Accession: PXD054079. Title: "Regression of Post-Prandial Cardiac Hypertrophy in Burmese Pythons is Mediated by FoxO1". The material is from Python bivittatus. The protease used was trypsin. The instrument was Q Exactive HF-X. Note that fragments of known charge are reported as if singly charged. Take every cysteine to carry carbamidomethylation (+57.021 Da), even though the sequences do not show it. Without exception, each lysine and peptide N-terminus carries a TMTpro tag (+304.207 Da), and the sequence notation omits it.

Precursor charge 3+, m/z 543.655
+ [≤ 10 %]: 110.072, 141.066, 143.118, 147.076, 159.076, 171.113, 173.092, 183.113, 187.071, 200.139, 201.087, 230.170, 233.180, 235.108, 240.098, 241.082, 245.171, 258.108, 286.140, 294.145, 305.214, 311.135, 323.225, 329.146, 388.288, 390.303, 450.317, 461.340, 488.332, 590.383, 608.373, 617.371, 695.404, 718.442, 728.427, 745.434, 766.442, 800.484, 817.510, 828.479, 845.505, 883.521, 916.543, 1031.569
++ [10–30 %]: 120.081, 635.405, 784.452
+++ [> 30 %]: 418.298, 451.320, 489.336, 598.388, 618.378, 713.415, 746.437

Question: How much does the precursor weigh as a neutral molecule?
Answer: First m/z − 1.00728, then × 3: 1627.943 Da.

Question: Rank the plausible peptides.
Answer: IAEQVADFK
Estimated confidence: very high
Next best: none found

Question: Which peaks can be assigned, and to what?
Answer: Imm-F = 120.081, internal VA-CO = 143.118, internal AD-CO = 159.076, internal VA = 171.113, internal AE-CO = 173.092, internal AD = 187.071, internal AE = 201.087, internal EQ-H2O = 240.098, internal EQ = 258.108, internal VAD = 286.140, whole tag = 305.214, internal AEQ-H2O = 311.135, internal AEQ = 329.146, a1 = 390.303, b1 = 418.298, y1 = 451.320, a2 = 461.340, b2 = 489.336, a3 = 590.383, y2 = 598.388, b3 = 618.378, y3-H2O = 695.404, y3 = 713.415, a4 = 718.442, b4-H2O = 728.427, b4 = 746.437, y4-H2O = 766.442, y4 = 784.452, a5 = 817.510, b5-NH3 = 828.479, b5 = 845.505, y5 = 883.521, b6 = 916.543, b7 = 1031.569

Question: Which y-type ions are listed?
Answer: y1, y2, y3, y4 and y5.

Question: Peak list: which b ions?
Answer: b1, b2, b3, b4, b5, b6 and b7.

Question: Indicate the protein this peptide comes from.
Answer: Catenin alpha-3-like (LOC103057501, A0A9F2KWL9), residues 308 to 316.